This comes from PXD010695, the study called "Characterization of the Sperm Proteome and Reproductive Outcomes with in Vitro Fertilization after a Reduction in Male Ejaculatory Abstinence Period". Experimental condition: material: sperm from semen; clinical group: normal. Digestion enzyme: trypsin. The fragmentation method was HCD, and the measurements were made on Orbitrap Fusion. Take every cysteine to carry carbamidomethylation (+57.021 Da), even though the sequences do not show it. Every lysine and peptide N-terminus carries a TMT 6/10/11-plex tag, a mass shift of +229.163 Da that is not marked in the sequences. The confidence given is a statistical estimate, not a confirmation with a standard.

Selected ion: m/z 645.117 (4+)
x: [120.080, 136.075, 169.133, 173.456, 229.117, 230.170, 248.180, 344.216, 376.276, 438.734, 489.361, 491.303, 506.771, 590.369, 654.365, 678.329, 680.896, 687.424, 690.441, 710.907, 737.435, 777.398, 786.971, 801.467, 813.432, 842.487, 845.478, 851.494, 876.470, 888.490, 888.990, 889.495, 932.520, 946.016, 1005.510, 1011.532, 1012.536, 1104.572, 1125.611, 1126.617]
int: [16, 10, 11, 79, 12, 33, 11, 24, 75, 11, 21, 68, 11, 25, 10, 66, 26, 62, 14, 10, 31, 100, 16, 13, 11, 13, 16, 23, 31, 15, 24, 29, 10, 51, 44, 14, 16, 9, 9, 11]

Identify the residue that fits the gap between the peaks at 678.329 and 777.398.
Spacing 99.069 -> valine (V), residue mass 99.068.

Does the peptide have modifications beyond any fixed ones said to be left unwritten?
No modifications to list.

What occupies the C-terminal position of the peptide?
Lysine, symbol K.

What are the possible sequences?
FGEDVVEVIKDSNPVDK
Confidence: 99%

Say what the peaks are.
120.080 imm F, 229.117 internal VE, 230.170 intact tag, 344.216 y4++, 376.276 y1+, 491.303 y2+, 590.369 y3+, 678.329 b4+, 680.896 y8++, 687.424 y4+, 737.435 y9++, 777.398 b5+, 786.971 y10++, 801.467 y5+, 842.487 y11-H2O++, 845.478 b11++, 851.494 y11++, 876.470 b6+, 888.990 b12++, 889.495 b12++ isotope, 946.016 b13++, 1005.510 b7+, 1104.572 b8+

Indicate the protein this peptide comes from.
Dedicator of cytokinesis protein 7 (DOCK7, Q96N67), residues 1885 to 1901.